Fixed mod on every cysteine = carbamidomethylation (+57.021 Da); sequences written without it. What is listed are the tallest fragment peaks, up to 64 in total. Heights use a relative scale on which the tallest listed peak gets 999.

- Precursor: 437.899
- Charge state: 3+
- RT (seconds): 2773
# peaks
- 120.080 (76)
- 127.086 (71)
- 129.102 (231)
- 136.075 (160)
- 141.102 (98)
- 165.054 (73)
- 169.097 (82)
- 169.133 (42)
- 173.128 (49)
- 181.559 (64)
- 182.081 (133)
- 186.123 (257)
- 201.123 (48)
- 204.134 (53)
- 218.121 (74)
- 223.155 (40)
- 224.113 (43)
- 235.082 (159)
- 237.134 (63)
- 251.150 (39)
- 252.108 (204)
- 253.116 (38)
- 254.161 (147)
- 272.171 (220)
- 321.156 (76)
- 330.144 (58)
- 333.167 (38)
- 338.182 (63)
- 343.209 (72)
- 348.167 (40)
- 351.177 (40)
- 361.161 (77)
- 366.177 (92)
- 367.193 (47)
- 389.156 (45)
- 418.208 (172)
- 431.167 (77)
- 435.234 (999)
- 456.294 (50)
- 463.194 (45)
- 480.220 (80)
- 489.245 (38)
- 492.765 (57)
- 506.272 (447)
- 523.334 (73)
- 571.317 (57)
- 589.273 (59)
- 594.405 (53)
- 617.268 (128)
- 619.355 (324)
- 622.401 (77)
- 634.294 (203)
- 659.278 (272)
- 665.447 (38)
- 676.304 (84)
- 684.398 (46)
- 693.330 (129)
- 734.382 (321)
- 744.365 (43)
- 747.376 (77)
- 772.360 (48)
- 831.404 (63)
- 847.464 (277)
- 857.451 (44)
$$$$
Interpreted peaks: 182.081 [y(1)], 338.182 [y(2)], 435.234 [y(3)], 218.121 [y(3)++], 506.272 [y(4)], 619.355 [y(5)], 734.382 [y(6)], 847.464 [y(7)], 492.765 [y(8)++], 693.330 [b(6)], 321.156 [y(2)-NH3], 418.208 [y(3)-NH3], 489.245 [y(4)-NH3], 676.304 [b(6)-NH3], 186.123 [a(2)], 141.102 [int. AP-CO], 169.097 [int. AP], 223.155 [int. HL-CO], 224.113 [int. NH-CO], 251.150 [int. HL], 252.108 [int. NH], 254.161 [int. PR], 351.177 [int. VNH], 366.177 [int. HLD], 480.220 [int. NHLD], 136.075 [imm Y]
Assignment: NVNHLDIAPRY
P(correct): 0.99
Theoretical neutral mass: 1310.6731 Da
Cleavages seen: 8 of 10
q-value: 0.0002
Precursor neutral mass: 1310.675 Da

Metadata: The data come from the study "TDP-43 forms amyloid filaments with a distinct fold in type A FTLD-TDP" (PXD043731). Sample source (organism): Homo sapiens. Enzyme used for proteolysis: chymotrypsin. Tandem mass spectra were obtained on Orbitrap Eclipse by means of HCD fragmentation.